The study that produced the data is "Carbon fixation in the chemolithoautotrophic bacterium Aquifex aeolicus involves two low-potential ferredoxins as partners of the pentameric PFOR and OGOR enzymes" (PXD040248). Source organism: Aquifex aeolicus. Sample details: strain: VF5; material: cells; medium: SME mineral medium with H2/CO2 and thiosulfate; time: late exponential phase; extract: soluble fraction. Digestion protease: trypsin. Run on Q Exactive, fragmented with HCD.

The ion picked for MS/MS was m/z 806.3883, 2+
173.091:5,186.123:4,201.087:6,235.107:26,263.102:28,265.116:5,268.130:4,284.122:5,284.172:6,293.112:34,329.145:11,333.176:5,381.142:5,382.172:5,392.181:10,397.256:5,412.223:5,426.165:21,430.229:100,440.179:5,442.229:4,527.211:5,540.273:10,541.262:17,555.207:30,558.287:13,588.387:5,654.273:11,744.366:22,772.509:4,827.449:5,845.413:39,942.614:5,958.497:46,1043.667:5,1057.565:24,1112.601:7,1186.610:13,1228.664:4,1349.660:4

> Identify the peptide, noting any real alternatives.
DFYEVLTWQPGEK (prob. 0.99)

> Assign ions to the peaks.
333.176: y3; 430.229: y4; 558.287: y5; 744.366: y6; 845.413: y7; 958.497: y8; 1057.565: y9; 1186.610: y10; 1349.660: y11; 263.102: b2; 426.165: b3; 555.207: b4; 654.273: b5; 412.223: y4-H2O; 540.273: y5-H2O; 541.262: y5-NH3; 235.107: a2; 527.211: a4; 265.116: internal YE-CO; 284.122: internal PGE; 293.112: internal YE; 392.181: internal YEV; 440.179: internal FYE

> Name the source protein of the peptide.
Phosphate-binding protein (pstS, O67815), residues 259 to 271.

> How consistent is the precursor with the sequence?
The theoretical value, m/z 806.3881, yields a relative error of +0.2 ppm.